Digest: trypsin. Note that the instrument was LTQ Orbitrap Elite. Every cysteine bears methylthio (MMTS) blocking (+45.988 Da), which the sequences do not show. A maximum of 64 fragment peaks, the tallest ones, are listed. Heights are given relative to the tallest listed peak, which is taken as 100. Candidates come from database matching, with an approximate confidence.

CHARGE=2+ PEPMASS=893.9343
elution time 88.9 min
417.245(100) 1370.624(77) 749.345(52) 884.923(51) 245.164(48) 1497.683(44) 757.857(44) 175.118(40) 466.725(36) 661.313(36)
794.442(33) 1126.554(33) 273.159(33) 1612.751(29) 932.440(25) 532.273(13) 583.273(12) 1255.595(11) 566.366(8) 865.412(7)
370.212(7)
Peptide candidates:
1. (+26)-VFPIEQDRDEDLER	0.75
2. anything else	0.25
Observed mass: 1785.854 Da
Explained peaks: y1 (175.12), a2 (245.16), b2 (273.16), b3 (370.21), y3 (417.25), y7²⁺ (466.73), y4 (532.27), int PIEQD (583.27), y5 (661.31), y12-NH3²⁺ (749.35), y12²⁺ (757.86), precursor-H2O²⁺ (884.92), y7 (932.44), b9 (1126.55), b10 (1255.60), b11 (1370.62), y12-NH3 (1497.68), b13 (1612.75)